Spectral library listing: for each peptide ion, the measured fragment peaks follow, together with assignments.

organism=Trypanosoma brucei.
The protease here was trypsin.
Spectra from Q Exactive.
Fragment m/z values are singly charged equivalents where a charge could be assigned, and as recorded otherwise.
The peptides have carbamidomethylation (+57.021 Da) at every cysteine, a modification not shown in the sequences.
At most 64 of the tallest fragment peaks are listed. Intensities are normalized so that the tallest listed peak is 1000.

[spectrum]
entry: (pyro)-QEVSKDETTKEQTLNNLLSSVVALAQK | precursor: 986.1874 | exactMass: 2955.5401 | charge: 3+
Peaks
107.1897 | 74
129.1027 | 519 y_1-H2O
133.0608 | 594
143.0816 | 58
144.9971 | 52
159.0919 | 69
187.0718 | 99
210.0260 | 566
212.4547 | 55
216.1347 | 153 int(SK)
258.1447 | 66 y_2-NH3
275.1693 | 62 y_2
342.1792 | 72 int(LNN)
346.2090 | 386 y_3
427.0725 | 97
459.2903 | 228 y_4
498.4227 | 64
526.1469 | 66
530.3303 | 232 y_5
569.2211 | 71
613.7100 | 76
629.3946 | 147 y_6
670.3062 | 125 b_6
689.2124 | 79
727.3470 | 72
744.3502 | 66 b_13²⁺
749.3824 | 61
779.8265 | 74
783.3113 | 99
784.3728 | 101
786.8865 | 74
791.8900 | 72 b_14-H2O²⁺
792.4199 | 71
815.4899 | 116 y_8
857.9059 | 80 b_15²⁺
902.5349 | 1000 y_9
906.4102 | 124 b_16-NH3²⁺
914.9213 | 65 b_16²⁺
915.4333 | 103
934.3688 | 129
981.1571 | 72
994.5674 | 79
1015.6176 | 861 y_10
1188.4476 | 73
1202.6797 | 100
1242.7017 | 71
1356.7876 | 79 y_13
1941.9510 | 195 b_17
2447.1011 | 87
2956.5308 | 444
Probability correct: 99%

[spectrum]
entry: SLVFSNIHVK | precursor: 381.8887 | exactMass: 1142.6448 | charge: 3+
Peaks
110.0718 | 230 imm(H)
119.0497 | 33
120.0813 | 777 imm(F)
128.1072 | 51
129.1026 | 129 y_1-H2O
130.0653 | 23
130.0868 | 61 y_1-NH3
136.0760 | 385
141.1024 | 60
143.1183 | 39
147.0443 | 26
147.1131 | 98 y_1
159.0918 | 56
166.0615 | 38
170.0602 | 26
171.1494 | 30
173.1288 | 1000 a_2
175.1193 | 122
185.1649 | 46
187.1442 | 25
200.1396 | 32
201.1238 | 206 b_2
207.1130 | 50
209.1399 | 52 int(HV-CO)
215.1393 | 24
219.1495 | 237 int(VF-CO)
235.1449 | 68
237.1353 | 126 int(HV)
246.1805 | 36 y_2
247.1440 | 43 int(VF)
255.1461 | 34
257.1415 | 23
272.1738 | 72
345.2234 | 83
349.1510 | 30 int(FSN)
363.2787 | 27
364.2597 | 36
365.1932 | 26 int(NIH)
422.7385 | 43 y_7²⁺
424.2311 | 38
451.2254 | 42
452.2261 | 138 int(SNIH)
456.2337 | 38
460.2505 | 38
461.2525 | 58
464.2625 | 28 int(NIHV)
467.2416 | 22
496.3266 | 41 y_4
499.2986 | 84
536.3171 | 31
551.2938 | 114
564.3128 | 45
569.3155 | 36
581.2979 | 30
599.2928 | 38
604.3663 | 25
610.3680 | 57 y_5
646.3687 | 172
647.3477 | 98
697.4000 | 443 y_6
783.4276 | 226
826.4539 | 25 y_7-H2O
844.4686 | 154 y_7
882.4973 | 31
Probability correct: 99%

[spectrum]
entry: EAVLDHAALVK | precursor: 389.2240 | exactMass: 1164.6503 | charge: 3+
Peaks
102.0556 | 157 a_1
104.0534 | 100
110.0717 | 330 imm(H)
120.0811 | 212
129.1026 | 614 y_1-H2O
130.0866 | 515 y_1-NH3
136.0760 | 220
143.1181 | 197 int(AV-CO)
147.1130 | 732 y_1
155.0817 | 562
156.0756 | 76
157.1338 | 61
159.0922 | 71
167.0558 | 95
171.1130 | 59 int(AV)
173.0925 | 168 a_2
175.1192 | 304
183.0768 | 207 b_2-H2O
185.1652 | 248 int(VL-CO)
190.0530 | 81
199.1810 | 140
201.1238 | 165 int(LD-CO)
209.1037 | 110 int(HA)
213.1597 | 76 int(VL)
223.0640 | 293
225.0428 | 90
225.0983 | 97 int(DH-CO)
229.1178 | 68 int(LD)
246.1813 | 175 y_2
253.0933 | 185 int(DH)
254.1501 | 100
256.1656 | 89 int(AAL)
285.0091 | 142
299.0619 | 163
324.1295 | 106 int(DHA)
355.0680 | 549
366.1773 | 122 int(LDH)
393.2256 | 116 int(HAAL)
395.1684 | 197 int(DHAA)
430.3036 | 137 y_4
437.2100 | 87
480.2581 | 61
490.2393 | 80
492.2953 | 120
501.3401 | 344 y_5
508.2512 | 478
516.3159 | 57
536.2916 | 63
549.2769 | 227
553.3098 | 332
587.3524 | 100
607.3201 | 243
621.3344 | 297
638.3989 | 1000 y_6
662.3582 | 65
684.3500 | 118
720.4042 | 190
735.4144 | 112 y_7-H2O
753.4263 | 1000 y_7
758.2504 | 104
775.4553 | 218
848.4993 | 204 y_8-H2O
866.5106 | 977 y_8
965.5786 | 79 y_9
Probability correct: 99%